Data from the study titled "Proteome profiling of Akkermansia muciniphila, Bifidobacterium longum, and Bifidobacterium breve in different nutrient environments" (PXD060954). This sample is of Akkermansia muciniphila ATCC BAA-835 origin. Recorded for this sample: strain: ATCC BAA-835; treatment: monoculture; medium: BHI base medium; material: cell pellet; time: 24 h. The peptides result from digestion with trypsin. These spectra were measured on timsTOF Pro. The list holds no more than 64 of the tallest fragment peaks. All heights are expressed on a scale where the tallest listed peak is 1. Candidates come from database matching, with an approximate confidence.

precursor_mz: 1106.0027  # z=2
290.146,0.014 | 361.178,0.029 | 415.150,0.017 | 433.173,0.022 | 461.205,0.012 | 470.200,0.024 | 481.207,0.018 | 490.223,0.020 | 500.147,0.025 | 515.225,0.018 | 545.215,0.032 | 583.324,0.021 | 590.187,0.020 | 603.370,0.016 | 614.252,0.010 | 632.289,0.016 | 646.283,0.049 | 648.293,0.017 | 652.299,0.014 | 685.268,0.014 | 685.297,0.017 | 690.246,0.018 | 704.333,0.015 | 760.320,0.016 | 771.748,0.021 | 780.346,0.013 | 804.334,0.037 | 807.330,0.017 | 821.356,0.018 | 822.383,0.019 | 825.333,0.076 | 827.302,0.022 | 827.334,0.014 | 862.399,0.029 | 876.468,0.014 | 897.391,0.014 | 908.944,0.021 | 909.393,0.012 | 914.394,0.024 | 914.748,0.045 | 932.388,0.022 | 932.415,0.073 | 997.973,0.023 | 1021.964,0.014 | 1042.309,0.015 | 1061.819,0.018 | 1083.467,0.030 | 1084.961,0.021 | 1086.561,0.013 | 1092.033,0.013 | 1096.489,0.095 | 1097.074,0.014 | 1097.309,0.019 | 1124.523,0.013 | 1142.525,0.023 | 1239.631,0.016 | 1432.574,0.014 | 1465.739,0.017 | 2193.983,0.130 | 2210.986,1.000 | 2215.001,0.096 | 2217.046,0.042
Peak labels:
precursor+: 2210.99
y7+: 825.33
b9+: 932.42
b6+: 646.28
y3+: 361.18
y16++: 862.40
b4-H2O+: 470.20
b9-H2O+: 914.39
y4+: 490.22
y7-H2O+: 807.33
b7-H2O+: 685.30
y12++: 704.33
y2+: 290.15
b11-H2O+: 1124.52
Best match: TAEWGTGTQPLLMGYDEADR, good, 90%
Mods: none
Error: -1.9 ppm
Intensity explained: 54%
Backbone bonds with an ion: 8 of 19
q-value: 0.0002
Order taken from the database: T1-W4, G5-T6, G7-T8, P10-M13, G14-D16, D19-R20